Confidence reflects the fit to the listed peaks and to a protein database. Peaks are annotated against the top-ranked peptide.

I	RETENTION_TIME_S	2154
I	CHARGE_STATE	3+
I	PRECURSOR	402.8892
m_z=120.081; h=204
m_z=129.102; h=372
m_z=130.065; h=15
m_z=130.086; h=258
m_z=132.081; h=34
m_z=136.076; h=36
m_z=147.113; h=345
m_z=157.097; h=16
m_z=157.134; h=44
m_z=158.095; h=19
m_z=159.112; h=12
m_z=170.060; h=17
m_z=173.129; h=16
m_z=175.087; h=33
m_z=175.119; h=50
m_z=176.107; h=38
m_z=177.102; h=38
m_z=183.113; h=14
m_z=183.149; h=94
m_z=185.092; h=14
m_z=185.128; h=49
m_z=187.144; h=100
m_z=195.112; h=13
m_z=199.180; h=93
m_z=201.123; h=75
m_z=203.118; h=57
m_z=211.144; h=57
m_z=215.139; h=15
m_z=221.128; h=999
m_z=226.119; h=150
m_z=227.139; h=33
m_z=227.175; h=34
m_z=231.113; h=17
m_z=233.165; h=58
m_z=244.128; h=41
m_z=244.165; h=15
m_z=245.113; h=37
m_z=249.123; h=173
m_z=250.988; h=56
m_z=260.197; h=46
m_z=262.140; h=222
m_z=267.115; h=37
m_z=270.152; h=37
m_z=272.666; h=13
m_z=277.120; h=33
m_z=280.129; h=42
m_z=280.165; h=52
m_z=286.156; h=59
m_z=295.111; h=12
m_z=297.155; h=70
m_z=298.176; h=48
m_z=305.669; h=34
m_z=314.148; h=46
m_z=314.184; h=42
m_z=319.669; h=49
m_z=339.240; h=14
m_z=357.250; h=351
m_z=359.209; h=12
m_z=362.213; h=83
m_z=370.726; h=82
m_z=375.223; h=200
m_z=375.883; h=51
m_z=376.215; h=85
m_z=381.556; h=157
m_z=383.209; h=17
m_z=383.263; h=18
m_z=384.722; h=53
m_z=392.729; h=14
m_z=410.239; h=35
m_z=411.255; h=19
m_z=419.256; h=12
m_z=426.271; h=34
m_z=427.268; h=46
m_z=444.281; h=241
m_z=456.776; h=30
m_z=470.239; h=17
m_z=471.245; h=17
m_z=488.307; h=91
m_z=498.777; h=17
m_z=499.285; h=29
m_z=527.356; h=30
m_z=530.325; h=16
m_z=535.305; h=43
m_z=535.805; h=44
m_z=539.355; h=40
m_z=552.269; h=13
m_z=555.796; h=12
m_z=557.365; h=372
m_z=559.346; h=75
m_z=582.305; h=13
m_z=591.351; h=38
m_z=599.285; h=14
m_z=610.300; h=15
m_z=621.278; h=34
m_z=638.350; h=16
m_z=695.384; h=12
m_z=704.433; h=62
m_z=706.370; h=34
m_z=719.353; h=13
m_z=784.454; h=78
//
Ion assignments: {"y1": 147.11, "y2": 262.14, "y3": 375.22, "y4": 488.31, "y5": 559.35, "y7": 784.45, "y7^2+": 392.73, "y8^2+": 456.78, "b2": 295.11, "b6": 719.35, "y1-H2O": 129.10, "y1-NH3": 130.09, "y2-H2O": 244.13, "y2-NH3": 245.11, "b2-CH4SO": 231.11, "b3-CH4SO": 359.21, "a2": 267.12, "precursor-CH4SO^3+": 381.56, "int. PQA": 297.16, "int. PQAL": 410.24, "int. QALL": 426.27, "int. PQALLD": 638.35, "immonium F": 120.08}
Best match: M[Oxidation]FKPQALLDK, near certain
PTMs: oxidation on M1; Chemical formula: C55H91N13O15S; Calculated mass: 1205.6478 Da; Error: -1.7 ppm; Intensity explained: 33%; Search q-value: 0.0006; Measured neutral mass: 1205.646 Da; Order taken from the database: M1-F2, P4-Q5

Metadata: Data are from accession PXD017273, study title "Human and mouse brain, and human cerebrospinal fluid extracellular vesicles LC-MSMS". The study's record names Homo sapiens and Mus musculus. Recorded for this sample: material: cerebrospinal fluid extracellular vesicles; extract: phosphatidylserine affinity capture (MagCapture), in-gel digestion. Proteins were digested with trypsin. These are HCD spectra acquired on Q Exactive HF.